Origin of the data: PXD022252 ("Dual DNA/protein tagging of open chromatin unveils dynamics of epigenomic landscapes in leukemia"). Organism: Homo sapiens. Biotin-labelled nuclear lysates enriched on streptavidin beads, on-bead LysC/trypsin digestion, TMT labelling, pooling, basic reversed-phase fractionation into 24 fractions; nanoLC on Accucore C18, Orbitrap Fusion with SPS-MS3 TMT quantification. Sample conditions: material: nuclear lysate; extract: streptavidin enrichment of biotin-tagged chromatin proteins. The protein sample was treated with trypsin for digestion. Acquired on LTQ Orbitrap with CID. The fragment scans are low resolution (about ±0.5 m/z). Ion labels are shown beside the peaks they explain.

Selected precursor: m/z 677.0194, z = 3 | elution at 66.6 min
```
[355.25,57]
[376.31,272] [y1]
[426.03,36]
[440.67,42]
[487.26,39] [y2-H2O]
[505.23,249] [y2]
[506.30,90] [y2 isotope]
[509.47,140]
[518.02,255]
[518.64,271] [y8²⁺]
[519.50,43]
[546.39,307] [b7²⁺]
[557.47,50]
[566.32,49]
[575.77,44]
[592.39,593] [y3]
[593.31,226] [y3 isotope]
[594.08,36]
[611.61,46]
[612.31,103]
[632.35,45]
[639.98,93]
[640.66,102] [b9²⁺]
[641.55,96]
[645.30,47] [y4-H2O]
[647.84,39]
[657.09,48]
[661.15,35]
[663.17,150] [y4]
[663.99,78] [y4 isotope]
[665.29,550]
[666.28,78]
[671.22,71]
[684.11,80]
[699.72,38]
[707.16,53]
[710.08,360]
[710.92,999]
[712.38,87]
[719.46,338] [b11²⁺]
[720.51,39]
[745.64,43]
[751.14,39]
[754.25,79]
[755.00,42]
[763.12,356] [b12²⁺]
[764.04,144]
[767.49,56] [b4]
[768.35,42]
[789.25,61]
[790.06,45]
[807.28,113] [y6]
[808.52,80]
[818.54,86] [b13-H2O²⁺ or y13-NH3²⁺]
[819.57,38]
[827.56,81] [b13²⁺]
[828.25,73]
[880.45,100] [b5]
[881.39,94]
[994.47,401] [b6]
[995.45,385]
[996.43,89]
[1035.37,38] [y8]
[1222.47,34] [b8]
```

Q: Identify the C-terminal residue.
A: Lysine, symbol K.

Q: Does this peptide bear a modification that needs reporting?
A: Yes, record a TMT 6/10/11-plex tag on the N-terminus and a TMT 6/10/11-plex tag on K14.

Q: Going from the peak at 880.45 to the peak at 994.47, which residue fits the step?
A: Between the peaks lies a gap of 114.02, matching asparagine (N), for which the residue mass is 114.04.

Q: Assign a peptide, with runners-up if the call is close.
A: [+229.1629]-FFENLNPMGSASEK[+229.1629] - confident, 99%

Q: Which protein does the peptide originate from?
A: Son of sevenless homolog 2 (SOS2, Q07890), residues 988 to 1001.

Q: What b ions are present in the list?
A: b4, b5, b6, b7, b8, b9, b11, b12 and b13.

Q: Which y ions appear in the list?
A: y1, y2, y3, y4, y6 and y8.

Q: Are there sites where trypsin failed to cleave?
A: No site was missed.